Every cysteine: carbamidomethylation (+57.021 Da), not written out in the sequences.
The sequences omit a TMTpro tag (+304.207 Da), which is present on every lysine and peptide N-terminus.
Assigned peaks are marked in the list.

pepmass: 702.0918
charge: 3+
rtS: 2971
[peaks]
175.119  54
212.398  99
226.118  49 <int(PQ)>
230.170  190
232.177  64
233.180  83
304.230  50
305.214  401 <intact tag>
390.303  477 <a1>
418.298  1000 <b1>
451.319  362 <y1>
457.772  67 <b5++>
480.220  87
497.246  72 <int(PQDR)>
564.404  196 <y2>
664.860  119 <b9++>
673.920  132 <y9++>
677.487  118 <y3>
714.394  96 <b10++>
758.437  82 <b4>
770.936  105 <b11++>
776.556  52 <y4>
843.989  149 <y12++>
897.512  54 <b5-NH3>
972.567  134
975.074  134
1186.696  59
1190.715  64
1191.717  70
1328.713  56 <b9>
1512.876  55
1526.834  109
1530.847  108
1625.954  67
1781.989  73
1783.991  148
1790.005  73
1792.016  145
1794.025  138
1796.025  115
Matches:
1. IPQDRPTSEVLLK [99%]
Modifications: only the fixed ones
Mass error: -0.6 ppm
Explained intensity: 63%
Species: Rattus norvegicus
Residues whose order the peaks leave open: P2-D4, P6-E9

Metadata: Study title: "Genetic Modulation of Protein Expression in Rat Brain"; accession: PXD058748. The sample is from Rattus norvegicus. Conditions of this sample: material: whole brain. enzyme=trypsin. Mass spectrometer: Orbitrap Fusion. Fragmentation method: HCD.